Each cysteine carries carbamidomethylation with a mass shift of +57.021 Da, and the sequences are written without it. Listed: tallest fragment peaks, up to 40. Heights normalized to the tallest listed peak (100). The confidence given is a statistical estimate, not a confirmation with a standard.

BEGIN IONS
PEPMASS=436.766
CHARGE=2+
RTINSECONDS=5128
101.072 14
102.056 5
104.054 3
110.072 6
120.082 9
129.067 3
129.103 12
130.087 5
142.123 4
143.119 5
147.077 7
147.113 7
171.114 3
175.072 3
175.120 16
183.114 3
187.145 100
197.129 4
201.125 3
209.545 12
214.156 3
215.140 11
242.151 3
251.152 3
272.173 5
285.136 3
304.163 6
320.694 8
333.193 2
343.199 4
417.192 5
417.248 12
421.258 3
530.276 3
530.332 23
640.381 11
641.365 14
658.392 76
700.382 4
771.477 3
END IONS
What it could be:
1. TIQLLER 0.75
2. TLQIIER 0.20
Neutral mass: 871.517 Da
Ions assigned (first sequence):
175.120 y1+
304.163 y2+
417.248 y3+
530.332 y4+
658.392 y5+
771.477 y6+
215.140 b2+
343.199 b3+
640.381 y5-H2O+
641.365 y5-NH3+
320.694 y5-H2O++
197.129 b2-H2O+
187.145 a2+
214.156 internal IQ-CO
242.151 internal IQ
101.072 Imm-Q
102.056 Imm-E

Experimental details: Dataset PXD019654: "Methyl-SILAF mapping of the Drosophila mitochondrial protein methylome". Sampled organism(s): Drosophila melanogaster. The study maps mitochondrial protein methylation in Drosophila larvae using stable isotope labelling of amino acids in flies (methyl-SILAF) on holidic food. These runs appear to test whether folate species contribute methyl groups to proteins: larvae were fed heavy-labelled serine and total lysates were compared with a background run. The digesting enzyme was trypsin. Fragmentation type: HCD.